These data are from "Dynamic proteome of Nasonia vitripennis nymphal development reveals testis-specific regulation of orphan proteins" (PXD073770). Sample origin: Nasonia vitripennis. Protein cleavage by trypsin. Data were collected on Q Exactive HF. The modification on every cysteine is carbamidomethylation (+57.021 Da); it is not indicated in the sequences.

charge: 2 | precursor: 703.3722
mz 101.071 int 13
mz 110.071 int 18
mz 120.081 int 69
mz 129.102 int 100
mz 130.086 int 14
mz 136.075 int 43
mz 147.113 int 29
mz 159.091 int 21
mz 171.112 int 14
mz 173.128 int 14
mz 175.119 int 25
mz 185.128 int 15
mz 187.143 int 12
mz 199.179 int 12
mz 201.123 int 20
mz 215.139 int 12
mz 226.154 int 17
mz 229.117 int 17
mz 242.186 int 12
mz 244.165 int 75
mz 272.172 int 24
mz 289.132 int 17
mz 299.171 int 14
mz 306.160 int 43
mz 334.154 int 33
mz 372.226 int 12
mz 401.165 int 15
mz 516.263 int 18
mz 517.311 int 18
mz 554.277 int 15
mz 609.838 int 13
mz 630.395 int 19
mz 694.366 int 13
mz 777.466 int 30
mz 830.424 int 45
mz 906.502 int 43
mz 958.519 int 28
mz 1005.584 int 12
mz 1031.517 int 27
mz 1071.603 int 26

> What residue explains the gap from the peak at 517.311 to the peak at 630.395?
A residue mass of 113.084, that of leucine or isoleucine (L/I), matches the observed gap of 113.084.

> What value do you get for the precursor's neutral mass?
1404.730 Da, from (m/z − 1.00728) × 2.

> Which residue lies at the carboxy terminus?
Arginine (R)

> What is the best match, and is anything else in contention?
LGDDVEFIIQTR (almost certain)

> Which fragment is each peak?
Imm-F 120.08
y7 906.50
y6 777.47
y1 175.12
y5 630.40
y4 517.31
b4 401.17
b2 171.11
precursor-H2O++ 694.37
Imm-Q 101.07
y8 1005.58

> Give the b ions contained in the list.
b2 and b4.

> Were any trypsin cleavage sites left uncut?
There are none.

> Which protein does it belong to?
Cold shock domain-containing protein E1 (100123206, A0A7M7QS03), residues 314 to 325.